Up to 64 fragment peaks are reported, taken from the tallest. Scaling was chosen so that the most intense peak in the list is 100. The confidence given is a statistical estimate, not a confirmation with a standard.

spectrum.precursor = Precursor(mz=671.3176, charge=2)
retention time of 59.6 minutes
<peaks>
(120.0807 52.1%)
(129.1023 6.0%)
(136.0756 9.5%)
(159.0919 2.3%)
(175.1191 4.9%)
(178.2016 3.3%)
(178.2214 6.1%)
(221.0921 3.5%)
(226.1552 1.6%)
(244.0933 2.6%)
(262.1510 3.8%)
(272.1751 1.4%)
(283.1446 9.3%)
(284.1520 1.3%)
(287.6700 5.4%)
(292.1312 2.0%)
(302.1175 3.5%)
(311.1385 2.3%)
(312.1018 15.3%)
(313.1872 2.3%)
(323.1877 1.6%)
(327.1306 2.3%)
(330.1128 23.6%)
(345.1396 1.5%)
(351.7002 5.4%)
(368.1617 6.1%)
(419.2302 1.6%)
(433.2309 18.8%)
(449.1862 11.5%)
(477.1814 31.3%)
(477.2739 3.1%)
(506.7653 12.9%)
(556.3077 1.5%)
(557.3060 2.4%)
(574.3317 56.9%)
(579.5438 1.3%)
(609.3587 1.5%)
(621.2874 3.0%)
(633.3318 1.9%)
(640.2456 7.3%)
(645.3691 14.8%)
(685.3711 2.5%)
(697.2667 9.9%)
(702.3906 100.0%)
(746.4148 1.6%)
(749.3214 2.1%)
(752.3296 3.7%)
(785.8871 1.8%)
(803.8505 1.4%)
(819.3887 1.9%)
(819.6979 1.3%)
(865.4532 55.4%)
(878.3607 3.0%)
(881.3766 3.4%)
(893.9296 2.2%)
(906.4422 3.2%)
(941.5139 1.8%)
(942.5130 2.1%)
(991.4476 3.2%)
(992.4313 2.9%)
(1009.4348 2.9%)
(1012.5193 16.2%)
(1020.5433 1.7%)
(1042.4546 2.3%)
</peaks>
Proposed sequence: C[Pyro-carbamidomethyl]SVFYGAPSKSR
Conf.: 70%
Other contenders: none of these (confidence 30%)
Fragment ions: F immonium 120.08, Y immonium 136.08, y1 175.12, internal-YG 221.09, y2 262.15, internal-FY-CO 283.14, internal-YGA 292.13, a3 302.12, internal-FY 311.14, b3-H2O 312.10, internal-PSK 313.19, y6²⁺ 323.19, b3 330.11, y7²⁺ 351.70, internal-FYG 368.16, y8²⁺ 433.23, a4 449.19, b4 477.18, y4 477.27, y9²⁺ 506.77, y5-NH3 557.31, y5 574.33, b5 640.25, y6 645.37, b6 697.27, y7 702.39, y8 865.45, y9 1012.52

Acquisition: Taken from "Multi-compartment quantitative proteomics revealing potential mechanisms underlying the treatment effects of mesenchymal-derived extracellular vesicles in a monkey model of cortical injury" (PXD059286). In terms of species, the sample is from Macaca mulatta. Protease: trypsin. The peptide ions were fragmented by HCD; the mass spectrometer was Orbitrap Fusion Lumos.